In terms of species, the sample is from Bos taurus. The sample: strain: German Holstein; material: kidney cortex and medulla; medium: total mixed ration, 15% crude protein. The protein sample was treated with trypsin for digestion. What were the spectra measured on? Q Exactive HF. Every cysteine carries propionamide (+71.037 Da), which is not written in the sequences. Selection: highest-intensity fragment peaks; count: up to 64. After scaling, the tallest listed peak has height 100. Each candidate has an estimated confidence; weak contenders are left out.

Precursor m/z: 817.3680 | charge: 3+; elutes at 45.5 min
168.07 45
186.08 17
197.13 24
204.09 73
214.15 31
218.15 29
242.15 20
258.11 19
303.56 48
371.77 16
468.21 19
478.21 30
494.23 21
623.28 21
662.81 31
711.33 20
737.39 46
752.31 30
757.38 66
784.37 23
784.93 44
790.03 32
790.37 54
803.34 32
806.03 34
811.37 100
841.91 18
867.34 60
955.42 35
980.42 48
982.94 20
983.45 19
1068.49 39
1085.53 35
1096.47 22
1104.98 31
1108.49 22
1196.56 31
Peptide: QLEDERNSLQEQLDEEM[Oxidation]EAK (high)
Modified residues: oxidation on M17 | Chemical formula: C98H160N28O43S | Mass error: -3.8 ppm | Backbone bonds with an ion: 10 of 19 | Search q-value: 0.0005 | Source protein: Myosin-11 (MYH11, A0A3Q1LWN6) | Residues: 1347-1366
Matched peaks: {"parent-H2O 3+": 811.37, "y7": 867.34, "y8": 980.42, "b9-NH3": 1068.49, "b8-NH3": 955.42, "b9": 1085.53, "y7-CH4SO": 803.34, "b10-NH3": 1196.56, "a2": 214.15, "y18 2+": 1104.98, "b11-H2O 2+": 662.81, "y6": 752.31, "b8-NH3 2+": 478.21, "y2": 218.15, "y18-NH3 2+": 1096.47, "y9": 1108.49, "y4": 494.23, "y5": 623.28, "y16 2+": 982.94, "b2": 242.15, "internal QE": 258.11, "b4-H2O": 468.21}